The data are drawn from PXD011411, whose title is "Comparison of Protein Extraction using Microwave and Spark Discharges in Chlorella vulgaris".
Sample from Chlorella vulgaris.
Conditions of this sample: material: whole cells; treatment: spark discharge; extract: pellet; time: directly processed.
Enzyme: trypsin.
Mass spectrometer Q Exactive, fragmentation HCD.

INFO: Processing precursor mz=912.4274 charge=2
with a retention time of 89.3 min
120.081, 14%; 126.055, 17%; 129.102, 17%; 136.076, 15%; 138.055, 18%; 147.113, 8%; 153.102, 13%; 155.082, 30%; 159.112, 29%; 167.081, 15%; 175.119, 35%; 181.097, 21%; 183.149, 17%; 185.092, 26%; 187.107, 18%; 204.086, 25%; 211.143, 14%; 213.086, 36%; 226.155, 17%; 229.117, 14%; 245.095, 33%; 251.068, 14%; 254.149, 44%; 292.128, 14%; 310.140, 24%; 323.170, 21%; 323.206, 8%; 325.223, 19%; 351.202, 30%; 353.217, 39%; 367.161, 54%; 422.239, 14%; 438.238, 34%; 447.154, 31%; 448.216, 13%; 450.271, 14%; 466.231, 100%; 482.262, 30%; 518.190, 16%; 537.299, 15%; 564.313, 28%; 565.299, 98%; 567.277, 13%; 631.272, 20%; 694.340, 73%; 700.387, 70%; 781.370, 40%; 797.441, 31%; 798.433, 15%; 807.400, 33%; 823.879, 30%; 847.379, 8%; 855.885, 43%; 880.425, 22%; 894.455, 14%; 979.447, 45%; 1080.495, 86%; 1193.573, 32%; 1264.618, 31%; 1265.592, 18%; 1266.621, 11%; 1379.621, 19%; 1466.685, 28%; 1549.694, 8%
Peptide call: IPM(+15.99)SDALTGDQDFIER
Confidence in the match: very strong
Chemical formula: C77H122N20O29S
Calculated monoisotopic mass: 1822.8407 Da
Mass error: -0.3 ppm
Intensity explained: 29%
Cleavages seen: 10 of 15
Source protein: VDE lipocalin domain-containing protein (D9Q98_007391, A0A9D4TLC2)
Residues: 225-240
Taxon: Chlorella vulgaris
Precursor neutral mass: 1822.840 Da
Residues whose order the peaks leave open: S4-D5, G9-D10, Q11-D12, F13-E15
Peak identities: {"1080.50": "y9", "979.45": "y8", "855.89": "y15++", "175.12": "y1", "807.40": "y6", "1193.57": "y10", "1264.62": "y11", "447.15": "internal PM(+15.99)SD", "1466.69": "y13", "564.31": "y4", "880.43": "precursor-CH4SO++", "631.27": "b6", "183.15": "a2", "518.19": "internal PM(+15.99)SDA", "211.14": "b2", "120.08": "imm. F", "567.28": "b6-CH4SO", "847.38": "y15-NH3++"}